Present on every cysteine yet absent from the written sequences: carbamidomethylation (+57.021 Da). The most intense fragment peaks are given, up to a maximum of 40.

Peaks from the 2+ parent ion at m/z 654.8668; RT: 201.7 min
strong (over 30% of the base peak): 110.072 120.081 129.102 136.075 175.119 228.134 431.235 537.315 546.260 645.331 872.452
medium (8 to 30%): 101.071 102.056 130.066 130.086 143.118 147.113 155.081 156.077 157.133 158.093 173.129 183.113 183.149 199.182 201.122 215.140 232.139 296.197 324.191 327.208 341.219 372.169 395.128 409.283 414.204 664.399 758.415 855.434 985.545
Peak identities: 175.12 = y1+ +R | 232.14 = y2+ +G | 431.24 = y4+ +QA | 546.26 = y5+ +D | 645.33 = y6+ +V | 758.42 = y7+ +L | 872.45 = y8+ +N | 985.55 = y9+ +I | 324.19 = b3+ +(pyro)-QVI | 664.40 = b6+ +INL | 158.09 = y1-NH3+ | 414.20 = y4-NH3+ | 855.43 = y8-NH3+ | 183.11 = a2+ | 296.20 = a3+ | 228.13 = internal-IN | 341.22 = internal-IIN | 101.07 = imm. Q
Ranked matches: {"(pyro)-QVIINLVDQAGR": "high, 99%"}
PTMs: cyclisation to pyroglutamate on the N-terminus; Error: -0.5 ppm; Bonds covered: 8 of 11; Protein's organism: Homo sapiens; Order not shown by the fragments: Q1-I3, Q9-A10

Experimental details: Species: Homo sapiens. Experimental condition: strain: HUVEC (primary human umbilical vein endothelial cells); material: endothelial cells; treatment: interleukin 1-beta; extract: cytoplasmic fraction; method: Q Exactive, data-dependent acquisition, label-free. Digest: trypsin. Fragmentation mode: HCD.